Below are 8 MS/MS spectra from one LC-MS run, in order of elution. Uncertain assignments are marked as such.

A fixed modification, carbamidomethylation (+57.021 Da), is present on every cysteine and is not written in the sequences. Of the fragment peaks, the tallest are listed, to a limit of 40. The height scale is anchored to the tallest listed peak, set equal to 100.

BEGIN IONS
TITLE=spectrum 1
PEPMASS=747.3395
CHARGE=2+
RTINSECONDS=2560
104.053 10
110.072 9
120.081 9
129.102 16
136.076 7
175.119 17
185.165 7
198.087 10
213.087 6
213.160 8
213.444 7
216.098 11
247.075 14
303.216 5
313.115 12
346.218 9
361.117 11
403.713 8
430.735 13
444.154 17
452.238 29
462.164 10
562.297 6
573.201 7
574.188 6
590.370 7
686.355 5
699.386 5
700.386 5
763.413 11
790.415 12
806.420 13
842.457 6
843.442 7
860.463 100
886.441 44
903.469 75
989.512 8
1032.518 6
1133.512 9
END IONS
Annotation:
ion	m/z
immonium M	104.053
immonium F	120.081
y1	175.119
NT-H2O internal	198.087
NT internal	216.098
b2	247.075
y2	346.218
b3	361.117
y6 2+	403.713
b4-H2O	444.154
y7 2+	452.238
b4	462.164
y4	562.297
b5-H2O	573.201
b5-NH3	574.188
y6	806.420
y7-NH3	886.441
y7	903.469
y8	1032.518
Possible peptides:
1. MDNTEPPFSEK(+43.01)R: 85%
2. something else: 15%
Modifications: carbamylation on K11; Chemical formula: C62H96N18O23S; Monoisotopic mass: 1492.6616 Da; Error: +1.9 ppm

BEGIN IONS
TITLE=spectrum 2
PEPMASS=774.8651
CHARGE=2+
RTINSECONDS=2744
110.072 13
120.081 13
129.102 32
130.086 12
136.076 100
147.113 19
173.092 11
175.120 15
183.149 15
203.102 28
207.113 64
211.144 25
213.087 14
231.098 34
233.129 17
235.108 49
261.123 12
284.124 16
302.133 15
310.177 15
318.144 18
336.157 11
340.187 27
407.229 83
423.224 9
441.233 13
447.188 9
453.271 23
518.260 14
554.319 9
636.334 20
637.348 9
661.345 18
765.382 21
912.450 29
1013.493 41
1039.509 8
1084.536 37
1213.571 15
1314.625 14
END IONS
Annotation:
ion	m/z
immonium F	120.081
y1-H2O	129.102
y1-NH3	130.086
immonium Y	136.076
y1	147.113
AT internal	173.092
TE-CO internal	203.102
a2	207.113
TE-H2O internal	213.087
TE internal	231.098
PY-CO internal	233.129
b2	235.108
PY internal	261.123
ATE-H2O internal	284.124
ATE internal	302.133
y2	310.177
b3-H2O	318.144
b3	336.157
y3	407.229
b4-H2O	447.188
y4-NH3	518.260
y5	636.334
y6	765.382
y7	912.450
y8	1013.493
y9	1084.536
y10	1213.571
y11	1314.625
Possible peptides:
1. YATEATFETQPYK: 99%
Modifications: none; Chemical formula: C71H101N15O24; Monoisotopic mass: 1547.7144 Da; Error: +0.8 ppm; From protein: Uncharacterized protein (DPMN_043276, A0A9D4HXS9); Termini: one end was not made by the enzyme

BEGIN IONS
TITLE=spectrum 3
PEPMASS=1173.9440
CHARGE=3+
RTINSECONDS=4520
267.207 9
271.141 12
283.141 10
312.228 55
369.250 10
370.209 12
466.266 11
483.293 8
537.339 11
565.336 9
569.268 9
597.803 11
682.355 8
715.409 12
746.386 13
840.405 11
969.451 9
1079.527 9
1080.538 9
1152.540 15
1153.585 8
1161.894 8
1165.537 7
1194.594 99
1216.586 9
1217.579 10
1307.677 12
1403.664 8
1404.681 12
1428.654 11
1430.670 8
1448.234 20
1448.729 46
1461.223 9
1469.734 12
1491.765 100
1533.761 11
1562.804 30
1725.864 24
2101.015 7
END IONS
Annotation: no ion series assigned
Possible peptides: no reliable match

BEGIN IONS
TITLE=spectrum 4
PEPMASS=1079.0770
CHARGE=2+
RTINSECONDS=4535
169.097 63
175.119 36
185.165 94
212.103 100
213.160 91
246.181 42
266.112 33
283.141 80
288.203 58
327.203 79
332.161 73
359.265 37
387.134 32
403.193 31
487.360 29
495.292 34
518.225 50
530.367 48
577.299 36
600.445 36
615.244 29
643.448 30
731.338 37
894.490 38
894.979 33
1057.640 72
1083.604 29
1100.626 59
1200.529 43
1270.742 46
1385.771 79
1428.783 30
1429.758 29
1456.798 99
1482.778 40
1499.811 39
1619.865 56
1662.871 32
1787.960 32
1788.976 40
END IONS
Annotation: no ion series assigned
Possible peptides: no reliable match

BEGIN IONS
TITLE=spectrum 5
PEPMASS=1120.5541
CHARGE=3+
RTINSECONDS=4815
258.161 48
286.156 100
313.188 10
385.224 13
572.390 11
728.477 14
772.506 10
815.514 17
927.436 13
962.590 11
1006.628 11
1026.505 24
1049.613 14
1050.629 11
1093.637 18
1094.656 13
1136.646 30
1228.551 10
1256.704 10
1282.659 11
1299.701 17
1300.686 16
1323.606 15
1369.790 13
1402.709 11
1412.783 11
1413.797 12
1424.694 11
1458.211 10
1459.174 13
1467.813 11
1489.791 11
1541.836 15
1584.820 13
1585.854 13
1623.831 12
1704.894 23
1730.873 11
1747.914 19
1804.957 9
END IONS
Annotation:
ion	m/z
a2	258.161
b2	286.156
b3	385.224
y4	572.390
y6	728.477
y7	815.514
y8	962.590
y9	1049.613
y10	1136.646
y11-NH3	1282.659
y11	1299.701
y12	1412.783
y12 isotope	1413.797
y14	1584.820
y15-NH3	1730.873
y15	1747.914
Possible peptides:
1. VWVQNQDYTNQHVYGDLYSSFSGVLLK(+43.01)R: 40%
2. something else: 60%

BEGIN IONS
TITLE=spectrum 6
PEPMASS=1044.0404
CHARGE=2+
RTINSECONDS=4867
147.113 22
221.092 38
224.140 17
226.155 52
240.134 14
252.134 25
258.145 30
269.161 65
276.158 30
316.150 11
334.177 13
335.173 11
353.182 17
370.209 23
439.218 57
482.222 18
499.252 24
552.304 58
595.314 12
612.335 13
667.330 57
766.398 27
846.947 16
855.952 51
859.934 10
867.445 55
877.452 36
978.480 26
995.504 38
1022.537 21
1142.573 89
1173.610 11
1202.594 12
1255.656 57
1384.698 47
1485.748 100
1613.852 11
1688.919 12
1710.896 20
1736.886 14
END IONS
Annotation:
ion	m/z
y1	147.113
b2	221.092
y2-H2O	258.145
PK(+43.01) internal	269.161
y2	276.158
TVD internal	316.150
b3	334.177
PK(+43.01)T internal	370.209
y3	439.218
PK(+43.01)TE internal	499.252
y4	552.304
PK(+43.01)TEL internal	612.335
y5	667.330
y6	766.398
y7	867.445
y14 2+	877.452
y8-NH3	978.480
y8	995.504
y9	1142.573
y10	1255.656
y11	1384.698
y12	1485.748
y14-NH3	1736.886
Possible peptides:
1. YGLPK(+43.01)TELFQTVDLYEK: 90%
Modifications: carbamylation on K5; Chemical formula: C97H147N21O30; Monoisotopic mass: 2086.0623 Da; Error: +1.9 ppm; From protein: Transgelin (DPMN_050046, A0A9D4CG07)

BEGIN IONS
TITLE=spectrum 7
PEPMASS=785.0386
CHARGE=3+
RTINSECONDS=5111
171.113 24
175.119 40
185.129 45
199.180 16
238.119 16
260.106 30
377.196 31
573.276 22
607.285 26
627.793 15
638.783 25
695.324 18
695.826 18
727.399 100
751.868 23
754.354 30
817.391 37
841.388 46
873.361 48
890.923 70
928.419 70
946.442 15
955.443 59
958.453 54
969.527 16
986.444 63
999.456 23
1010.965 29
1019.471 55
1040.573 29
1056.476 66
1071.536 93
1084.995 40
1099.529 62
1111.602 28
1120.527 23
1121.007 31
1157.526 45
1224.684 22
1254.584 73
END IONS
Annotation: no ion series assigned
Possible peptides: unassigned

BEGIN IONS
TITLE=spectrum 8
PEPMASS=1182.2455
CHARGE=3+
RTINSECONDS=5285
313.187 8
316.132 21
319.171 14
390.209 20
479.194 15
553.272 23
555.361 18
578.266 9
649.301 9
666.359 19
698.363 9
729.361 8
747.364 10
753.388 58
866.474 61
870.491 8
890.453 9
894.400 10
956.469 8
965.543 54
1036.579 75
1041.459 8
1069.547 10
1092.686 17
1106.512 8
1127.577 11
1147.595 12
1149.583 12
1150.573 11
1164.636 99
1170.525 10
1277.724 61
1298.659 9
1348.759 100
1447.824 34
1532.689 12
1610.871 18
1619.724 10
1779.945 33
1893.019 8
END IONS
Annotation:
ion	m/z
AIQ internal	313.187
PAM(+15.99) internal	316.132
y3	319.171
y4	390.209
PAM(+15.99)Y internal	479.194
y5	553.272
PAM(+15.99)YV internal	578.266
PAM(+15.99)YVA internal	649.301
y6	666.359
y7	753.388
y8	866.474
b7	894.400
y9	965.543
y10	1036.579
y11	1164.636
b9	1170.525
y12	1277.724
y13	1348.759
y14	1447.824
b12	1532.689
y15	1610.871
b13	1619.724
Possible peptides:
1. EKM(+31.99)TQIMFETFNSPAM(+15.99)YVAIQAVLSLYASGR: 45%
2. EKMTQIM(+31.99)FETFNSPAM(+15.99)YVAIQAVLSLYASGR: 40%
3. something else: 15%
From protein: Uncharacterized protein (DPMN_090898, A0A9D4L125)

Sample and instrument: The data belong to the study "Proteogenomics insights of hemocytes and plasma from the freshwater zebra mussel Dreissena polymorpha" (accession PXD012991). Species sampled: Dreissena polymorpha. Proteins were digested with trypsin. Instrument used: Q Exactive.